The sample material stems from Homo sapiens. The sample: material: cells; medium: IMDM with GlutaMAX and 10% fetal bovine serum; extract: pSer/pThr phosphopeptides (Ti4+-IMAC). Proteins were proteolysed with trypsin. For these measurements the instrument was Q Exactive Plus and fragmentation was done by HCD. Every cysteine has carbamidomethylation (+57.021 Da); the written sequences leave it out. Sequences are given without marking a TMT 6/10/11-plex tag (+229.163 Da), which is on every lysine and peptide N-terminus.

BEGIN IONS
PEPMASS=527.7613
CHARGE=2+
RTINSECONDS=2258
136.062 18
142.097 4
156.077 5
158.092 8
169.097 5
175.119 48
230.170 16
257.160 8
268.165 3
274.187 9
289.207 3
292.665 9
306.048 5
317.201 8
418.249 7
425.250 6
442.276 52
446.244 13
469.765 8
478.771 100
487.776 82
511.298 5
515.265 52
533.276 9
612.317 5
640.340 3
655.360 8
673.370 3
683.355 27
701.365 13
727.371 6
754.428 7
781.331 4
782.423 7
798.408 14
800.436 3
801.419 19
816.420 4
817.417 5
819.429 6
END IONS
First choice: SES[Phospho]PAVR
Probability: 0.99
Elemental formula: C38[13C]4H73N11[15N]O17P
Calculated mass: 1053.5059 Da
Mass error: +2.1 ppm
Protein's organism: Homo sapiens
Assigned peaks: 478.77 -> p-H3PO4²⁺, 515.27 -> b(3)-H3PO4, 442.28 -> y(4), 175.12 -> y(1), 683.36 -> b(5)-H3PO4, 230.17 -> whole tag, 446.24 -> b(2), 274.19 -> y(2), 317.20 -> b(1), 257.16 -> y(2)-NH3, 158.09 -> y(1)-NH3, 418.25 -> a(2), 782.42 -> b(6)-H3PO4, 425.25 -> y(4)-NH3, 612.32 -> b(4)-H3PO4, 511.30 -> y(5)-H3PO4, 169.10 -> internal PA, 781.33 -> b(5), 640.34 -> y(6)-H3PO4, 289.21 -> a(1), 268.17 -> internal PAV